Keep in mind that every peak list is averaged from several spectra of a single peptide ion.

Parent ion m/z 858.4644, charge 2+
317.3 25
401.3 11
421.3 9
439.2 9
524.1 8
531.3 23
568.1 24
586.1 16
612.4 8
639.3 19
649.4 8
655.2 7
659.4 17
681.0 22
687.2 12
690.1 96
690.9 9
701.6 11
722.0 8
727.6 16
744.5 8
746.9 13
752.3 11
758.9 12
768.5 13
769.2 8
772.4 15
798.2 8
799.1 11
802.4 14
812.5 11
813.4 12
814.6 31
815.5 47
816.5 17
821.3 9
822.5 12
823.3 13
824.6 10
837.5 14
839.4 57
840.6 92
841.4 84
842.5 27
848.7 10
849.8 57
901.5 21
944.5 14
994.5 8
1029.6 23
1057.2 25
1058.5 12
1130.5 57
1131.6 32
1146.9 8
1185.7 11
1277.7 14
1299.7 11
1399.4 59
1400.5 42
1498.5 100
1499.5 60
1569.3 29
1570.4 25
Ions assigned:
mz,ion
317.3,y3
531.3,y5
659.4,y6
772.4,y7
901.5,y8
1029.6,y9
1130.5,y10
1277.7,y11
639.3,y11++
690.1,y12++
439.2,b4
586.1,b5
687.2,b6
815.5,b7
944.5,b8
1185.7,b10
421.3,b4-H2O
849.8,precursor-H2O++
816.5,b7 M+1
1131.6,y10 M+1
Candidate: Q(-17.03)LITFTQELQDVVAK - confident
Monoisotopic mass: 1714.9142 Da | Share of listed intensity explained: 35% | Bond coverage: 9 of 14 | Residues the ladder does not order: Q1-I3, D11-V12, V13-K15

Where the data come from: Sampled organism(s): Rattus norvegicus. Which fragmentation method? CID. Fragments were measured at unit resolution, so match them within 0.5 m/z.